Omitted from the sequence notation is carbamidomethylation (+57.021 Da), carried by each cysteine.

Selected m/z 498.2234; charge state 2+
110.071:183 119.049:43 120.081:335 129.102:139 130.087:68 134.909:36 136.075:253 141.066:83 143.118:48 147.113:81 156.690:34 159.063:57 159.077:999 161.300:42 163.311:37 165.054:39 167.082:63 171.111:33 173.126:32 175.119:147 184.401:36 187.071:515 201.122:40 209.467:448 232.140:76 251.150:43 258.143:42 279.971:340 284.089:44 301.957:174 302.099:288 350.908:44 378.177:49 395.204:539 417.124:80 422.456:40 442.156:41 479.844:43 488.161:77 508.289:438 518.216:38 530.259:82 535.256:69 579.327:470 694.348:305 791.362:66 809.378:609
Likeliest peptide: DADDAIYGR (almost certain, 99%)
Mods: none; Chemical formula: C41H62N12O17; Intensity explained: 64%; Cleavages seen: 7 of 8; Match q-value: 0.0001
Marked peaks: y1 175.119 | y2 232.140 | y3 395.204 | y4 508.289 | y5 579.327 | y6 694.348 | y7 809.378 | b2 187.071 | b3 302.099 | b4 417.124 | b5 488.161 | y3-NH3 378.177 | y7-H2O 791.362 | b3-H2O 284.089 | a2 159.077 | imm(Y) 136.075

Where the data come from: In terms of species, the sample is from Arabidopsis thaliana. Sample conditions: strain: Columbia-0; genotype: wild type. The digesting enzyme was trypsin. How were the spectra acquired? On Q Exactive HF, using HCD.